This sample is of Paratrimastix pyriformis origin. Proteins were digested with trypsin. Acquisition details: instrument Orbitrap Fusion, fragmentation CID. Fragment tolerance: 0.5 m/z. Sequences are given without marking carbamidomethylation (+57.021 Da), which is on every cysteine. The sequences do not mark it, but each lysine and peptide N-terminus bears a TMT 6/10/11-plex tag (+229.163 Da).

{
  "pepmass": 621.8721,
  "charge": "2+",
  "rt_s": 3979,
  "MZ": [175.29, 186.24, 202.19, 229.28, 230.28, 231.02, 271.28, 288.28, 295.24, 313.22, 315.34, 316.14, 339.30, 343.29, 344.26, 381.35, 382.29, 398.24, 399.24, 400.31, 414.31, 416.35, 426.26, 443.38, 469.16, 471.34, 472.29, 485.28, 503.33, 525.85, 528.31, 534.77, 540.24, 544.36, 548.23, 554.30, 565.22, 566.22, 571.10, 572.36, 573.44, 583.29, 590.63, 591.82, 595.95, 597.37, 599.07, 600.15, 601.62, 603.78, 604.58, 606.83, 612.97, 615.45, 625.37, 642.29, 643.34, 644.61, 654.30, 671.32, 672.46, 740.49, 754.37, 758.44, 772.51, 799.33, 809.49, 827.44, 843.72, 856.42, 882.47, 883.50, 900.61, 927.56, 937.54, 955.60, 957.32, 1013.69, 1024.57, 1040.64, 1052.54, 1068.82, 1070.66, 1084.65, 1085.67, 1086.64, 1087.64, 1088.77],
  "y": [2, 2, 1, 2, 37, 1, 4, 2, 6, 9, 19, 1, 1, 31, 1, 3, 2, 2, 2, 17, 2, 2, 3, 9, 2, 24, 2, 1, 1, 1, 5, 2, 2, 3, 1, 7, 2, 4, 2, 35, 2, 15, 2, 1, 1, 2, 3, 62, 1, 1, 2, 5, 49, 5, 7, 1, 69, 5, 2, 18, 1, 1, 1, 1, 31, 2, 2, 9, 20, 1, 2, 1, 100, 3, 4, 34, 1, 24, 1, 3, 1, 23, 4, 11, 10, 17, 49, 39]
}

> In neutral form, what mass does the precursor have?
1241.730 Da, which is the difference m/z − 1.00728 multiplied by 2.

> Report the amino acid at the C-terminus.
R (arginine).

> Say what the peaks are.
600.15 [y5]; 671.32 [y6]; 772.51 [y7]; 843.72 [y8]; 900.61 [y9]; 343.29 [b1]; 400.31 [b2]; 471.34 [b3]; 572.36 [b4]; 643.34 [b5]; 827.44 [b7]; 955.60 [b8]; 1068.82 [b9]; 271.28 [y2-NH3]; 583.29 [y5-NH3]; 654.30 [y6-NH3]; 554.30 [b4-H2O]; 625.37 [b5-H2O]; 809.49 [b7-H2O]; 937.54 [b8-H2O]; 315.34 [a1]; 443.38 [a3]; 544.36 [a4]; 615.45 [a5]; 927.56 [a8]; 1040.64 [a9]; 612.97 [p-H2O(2+)]; 472.29 [b3 isotope]; 573.44 [b4 isotope]; 672.46 [y6 isotope]

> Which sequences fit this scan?
LGATAPSQIR (99%)